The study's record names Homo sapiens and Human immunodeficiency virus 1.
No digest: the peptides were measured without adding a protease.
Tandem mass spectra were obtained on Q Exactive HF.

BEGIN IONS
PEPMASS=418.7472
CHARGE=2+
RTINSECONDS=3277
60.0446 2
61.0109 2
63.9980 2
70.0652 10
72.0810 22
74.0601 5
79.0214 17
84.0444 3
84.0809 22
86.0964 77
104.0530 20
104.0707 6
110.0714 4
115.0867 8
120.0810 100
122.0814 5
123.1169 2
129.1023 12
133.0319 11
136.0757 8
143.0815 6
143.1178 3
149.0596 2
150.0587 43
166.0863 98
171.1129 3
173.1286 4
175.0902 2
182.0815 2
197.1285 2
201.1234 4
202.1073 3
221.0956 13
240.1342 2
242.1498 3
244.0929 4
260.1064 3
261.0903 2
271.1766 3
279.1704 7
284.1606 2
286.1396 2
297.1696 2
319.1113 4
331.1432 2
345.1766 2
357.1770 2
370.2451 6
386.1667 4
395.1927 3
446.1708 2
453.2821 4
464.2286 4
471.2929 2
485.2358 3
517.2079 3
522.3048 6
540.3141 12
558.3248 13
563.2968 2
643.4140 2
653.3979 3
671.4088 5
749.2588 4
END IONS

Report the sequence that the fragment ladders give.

The neutral mass calculated from the precursor m/z 418.7472 and charge 2+ is 835.480 Da.

The b series goes from the N-terminus, and its starting value is a proton (1.007):
b ion 271.1766: +270.1693 = an unresolved gap
b ion 370.2451: +99.0685 = V
b ion 471.2929: +101.0478 = T
b ion 558.3248: +87.0319 = S
b ion 671.4088: +113.0840 = L/I
Remaining mass between the last b ion and MH+ - H2O: 147.07 = F

Partial sequence: <270.1693>VTSLF. L = Leu or Ile.

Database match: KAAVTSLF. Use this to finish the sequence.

270.1693: KAA, 270.169 by calculation
The whole peptide comes to 835.480 Da, against 835.480 measured.

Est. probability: 95%
Fragment ions:
60.0446  S immonium
72.0810  V immonium
74.0601  T immonium
84.0809  K-NH3 immonium
86.0964  L/I immonium
115.0867  internal AA-CO
120.0810  F immonium
143.0815  internal AA
143.1178  internal AV-CO
166.0863  y1+
171.1129  internal AV
173.1286  internal VT-CO
201.1234  internal VT
242.1498  internal AAV
271.1766  b3+
279.1704  y2+
370.2451  b4+
453.2821  b5-H2O+
471.2929  b5+
540.3141  b6-H2O+
558.3248  b6+
643.4140  a7+
653.3979  b7-H2O+
671.4088  b7+